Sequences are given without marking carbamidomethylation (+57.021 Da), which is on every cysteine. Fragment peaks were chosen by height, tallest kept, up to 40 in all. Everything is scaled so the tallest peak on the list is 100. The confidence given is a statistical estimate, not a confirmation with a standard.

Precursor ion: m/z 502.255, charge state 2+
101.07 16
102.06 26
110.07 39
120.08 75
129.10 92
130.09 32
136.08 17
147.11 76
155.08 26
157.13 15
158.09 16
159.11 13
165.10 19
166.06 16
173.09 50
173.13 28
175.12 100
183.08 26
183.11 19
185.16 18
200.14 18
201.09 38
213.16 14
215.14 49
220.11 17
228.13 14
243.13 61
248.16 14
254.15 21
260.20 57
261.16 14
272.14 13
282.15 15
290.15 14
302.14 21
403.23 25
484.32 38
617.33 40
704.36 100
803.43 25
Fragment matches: y1+ (175.12), y6+ (704.36), a2+ (173.09), y5+ (617.33), b2+ (201.09), b2-H2O+ (183.08), a1+ (102.06), y7+ (803.43), y3+ (403.23), int VSD (302.14), y1-NH3+ (158.09), b3-H2O+ (282.15), y2+ (290.15), y2-H2O+ (272.14)
Proposed sequence: EAVSDVLDR (0.99)
Modifications: none; Monoisotopic mass: 1002.4982 Da; Explained intensity: 38%; Cleavages seen: 6 of 8; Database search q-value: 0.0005; Protein: Small ribosomal subunit protein mS47 (ehd3, Q1K7A4); Residues: 484-492; Species: Neurospora crassa; Measured neutral mass: 1002.495 Da

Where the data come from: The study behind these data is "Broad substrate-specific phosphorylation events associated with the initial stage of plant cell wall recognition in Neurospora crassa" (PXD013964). Sample: Neurospora crassa. Experimental condition: strain: FGSC 2489; genotype: wild type; medium: Vogel's salts, pre-grown on 2% sucrose; treatment: D-xylose; dose: 2 mM; time: 2 minute. Protease: trypsin. Instrument of acquisition: Q Exactive.